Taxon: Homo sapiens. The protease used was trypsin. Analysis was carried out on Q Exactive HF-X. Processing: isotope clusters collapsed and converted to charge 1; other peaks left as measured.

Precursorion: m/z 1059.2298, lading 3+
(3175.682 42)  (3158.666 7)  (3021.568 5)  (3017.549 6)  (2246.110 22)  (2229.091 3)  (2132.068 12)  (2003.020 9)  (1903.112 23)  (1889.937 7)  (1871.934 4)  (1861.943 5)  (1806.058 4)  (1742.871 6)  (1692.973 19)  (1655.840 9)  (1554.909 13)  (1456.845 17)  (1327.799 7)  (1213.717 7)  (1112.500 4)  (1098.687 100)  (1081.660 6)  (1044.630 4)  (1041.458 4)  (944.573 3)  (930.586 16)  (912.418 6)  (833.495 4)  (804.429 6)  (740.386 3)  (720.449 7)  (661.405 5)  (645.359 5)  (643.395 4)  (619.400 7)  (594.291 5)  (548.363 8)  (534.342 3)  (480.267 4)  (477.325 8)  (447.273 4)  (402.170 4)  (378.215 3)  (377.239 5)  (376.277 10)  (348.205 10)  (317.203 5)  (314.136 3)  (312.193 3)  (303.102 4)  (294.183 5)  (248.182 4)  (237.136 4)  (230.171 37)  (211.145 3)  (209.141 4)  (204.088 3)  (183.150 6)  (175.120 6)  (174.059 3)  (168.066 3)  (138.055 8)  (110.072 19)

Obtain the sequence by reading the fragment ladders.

The precursor has m/z 1059.2298 and charge 3+, which gives a neutral mass of 3174.668 Da.

Stepping through the y ions from the C-terminus, beginning from water plus a proton (19.018):
y1 376.277: +357.259 = K(+229.16)
y2 477.325: +101.048 = T
y3 548.363: +71.038 = A
y4 619.400: +71.037 = A
y5 720.449: +101.049 = T
y7 930.586: +210.137 = a gap, perhaps L/I + P
y8 1044.630: +114.044 = N
Last y ion to whole peptide (MH+): 2131.04 = unidentified residues

b series from the N-terminal end, starting value H+ (1.007):
b1 317.203: +316.196 = S with the terminal +229.16
b2 480.267: +163.064 = Y
b(n) 912.418: +432.151 = unidentified residues
b(n) 1041.458: +129.040 = E
b(n) 1112.500: +71.042 = A
b(n) 1655.840: +543.340 = a gap, perhaps K(+229.16) + W
b(n) 1742.871: +87.031 = S
b(n) 1889.937: +147.066 = F
b(n) 2003.020: +113.083 = L/I
b(n) 2132.068: +129.048 = E
b(n) 2246.110: +114.042 = N

These singly charged ions give only part of the sequence: (tmt)-SY{432.151}EA{543.340}SFLEN{210.137}TAATK(tmt). L is written for L/I.

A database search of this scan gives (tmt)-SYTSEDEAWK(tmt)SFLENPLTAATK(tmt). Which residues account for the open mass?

The gap of 432.151 is TSED, calculated 432.149.
The gap of 543.340 is WK(tmt), calculated 543.337.
The gap of 210.137 is PL, calculated 210.137.
Total: 3174.669 Da calculated, 3174.668 Da from the precursor.

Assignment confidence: near certain, 99%
Interpreted peaks:
  230.171 tag ion
  294.183 int(PLT-H2O)
  312.193 int(PLT)
  317.203 b1
  376.277 y1
  477.325 y2
  480.267 b2
  548.363 y3
  619.400 y4
  720.449 y5
  912.418 b6
  930.586 y7
  1041.458 b7
  1044.630 y8
  1112.500 b8
  1655.840 b10
  1742.871 b11
  1861.943 a12
  1871.934 b12-H2O
  1889.937 b12
  2003.020 b13
  2132.068 b14
  2229.091 b15-NH3
  2246.110 b15
  3175.682 parent